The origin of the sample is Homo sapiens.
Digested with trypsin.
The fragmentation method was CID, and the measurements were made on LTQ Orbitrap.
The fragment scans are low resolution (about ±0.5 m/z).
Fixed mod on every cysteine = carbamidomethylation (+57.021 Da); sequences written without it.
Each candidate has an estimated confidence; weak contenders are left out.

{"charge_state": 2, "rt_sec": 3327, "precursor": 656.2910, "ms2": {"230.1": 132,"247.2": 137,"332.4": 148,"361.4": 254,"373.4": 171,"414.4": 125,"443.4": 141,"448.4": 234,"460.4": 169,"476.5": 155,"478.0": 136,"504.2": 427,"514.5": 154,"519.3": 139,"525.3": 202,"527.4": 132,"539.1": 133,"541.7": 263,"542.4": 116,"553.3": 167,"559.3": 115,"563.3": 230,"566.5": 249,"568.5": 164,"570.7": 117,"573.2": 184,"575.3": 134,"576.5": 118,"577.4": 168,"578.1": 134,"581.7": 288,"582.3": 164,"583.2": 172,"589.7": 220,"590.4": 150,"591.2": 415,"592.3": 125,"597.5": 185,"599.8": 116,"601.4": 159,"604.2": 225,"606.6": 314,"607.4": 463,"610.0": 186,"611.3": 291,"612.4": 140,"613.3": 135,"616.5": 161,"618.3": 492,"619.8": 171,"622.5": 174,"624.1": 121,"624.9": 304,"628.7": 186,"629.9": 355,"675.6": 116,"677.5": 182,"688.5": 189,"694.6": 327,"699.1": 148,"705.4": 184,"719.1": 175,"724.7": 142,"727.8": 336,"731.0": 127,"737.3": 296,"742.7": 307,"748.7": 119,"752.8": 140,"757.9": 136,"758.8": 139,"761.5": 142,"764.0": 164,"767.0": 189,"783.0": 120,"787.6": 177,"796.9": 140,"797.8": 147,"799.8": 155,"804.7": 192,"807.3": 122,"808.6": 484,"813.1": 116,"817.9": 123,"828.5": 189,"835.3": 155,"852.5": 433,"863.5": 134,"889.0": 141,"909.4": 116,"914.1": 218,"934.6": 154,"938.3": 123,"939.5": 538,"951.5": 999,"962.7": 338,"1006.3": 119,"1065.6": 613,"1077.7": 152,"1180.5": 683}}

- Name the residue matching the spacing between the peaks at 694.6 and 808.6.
  The residue mass of asparagine (N) is 114.0, which matches the gap of 114.0.

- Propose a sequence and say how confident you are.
  - AMGIMNSFVNDI (very high, 99%)

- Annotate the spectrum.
  y2 247.2
y3 361.4
b4 373.4
y4 460.4
b5 504.2
y5-NH3 or a6 590.4
y5 607.4
b6 618.3
y6 694.6
b7 705.4
y7 808.6
b8 852.5
y8 939.5
b9 951.5
b10 1065.6
b11 1180.5

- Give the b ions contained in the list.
  b4, b5, b6, b7, b8, b9, b10 and b11.

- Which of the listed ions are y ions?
  y2, y3, y4, y5, y6, y7 and y8.

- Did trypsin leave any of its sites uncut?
  Missed cleavages: none.